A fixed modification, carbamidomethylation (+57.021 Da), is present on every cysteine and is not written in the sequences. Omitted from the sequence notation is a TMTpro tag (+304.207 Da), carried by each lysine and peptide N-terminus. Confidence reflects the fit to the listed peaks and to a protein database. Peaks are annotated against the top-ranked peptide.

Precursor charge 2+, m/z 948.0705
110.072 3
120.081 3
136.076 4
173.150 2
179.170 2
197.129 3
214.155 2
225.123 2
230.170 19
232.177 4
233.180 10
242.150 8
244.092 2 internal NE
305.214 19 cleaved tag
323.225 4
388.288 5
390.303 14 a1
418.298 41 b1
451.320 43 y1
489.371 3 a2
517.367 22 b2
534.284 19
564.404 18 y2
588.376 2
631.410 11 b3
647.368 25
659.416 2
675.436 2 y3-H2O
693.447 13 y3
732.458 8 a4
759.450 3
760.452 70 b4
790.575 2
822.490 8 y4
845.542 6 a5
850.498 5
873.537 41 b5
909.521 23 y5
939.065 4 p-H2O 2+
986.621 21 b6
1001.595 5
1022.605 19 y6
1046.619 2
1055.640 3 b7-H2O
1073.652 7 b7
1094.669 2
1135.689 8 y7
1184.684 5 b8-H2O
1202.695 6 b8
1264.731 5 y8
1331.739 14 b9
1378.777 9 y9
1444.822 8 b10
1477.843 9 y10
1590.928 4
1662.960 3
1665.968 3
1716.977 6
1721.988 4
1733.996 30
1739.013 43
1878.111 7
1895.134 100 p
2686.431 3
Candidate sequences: {"LVNEILSEELK": "confident"}
Modifications: only the fixed ones; Elemental formula: C73[13C]14H149N15[15N]4O26; Error: -0.4 ppm; Intensity explained: 70%; Cleavages seen: 10 of 10; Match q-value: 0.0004; Taxon: Python bivittatus; Observed mass: 1894.126 Da; Residues the ladder does not order: none

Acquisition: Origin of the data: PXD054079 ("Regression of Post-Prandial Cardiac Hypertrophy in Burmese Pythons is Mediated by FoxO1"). The origin of the sample is Python bivittatus. The study asks how post-prandial cardiac hypertrophy in Burmese pythons regresses during fasting after a meal. Python ventricular tissue from several feeding timepoints (2 pythons per timepoint, 2 preparations per ventricle) was profiled by TMT-based proteomics alongside transcriptomics, and FoxO1 function was tested in cultured cardiomyocytes treated with post-fed python plasma. Recorded for this sample: material: heart ventricle tissue; mixed: pooled feeding timepoints (TMT multiplex). Cleavage enzyme: trypsin. Run on Q Exactive HF-X. Note that fragments of known charge are reported as if singly charged.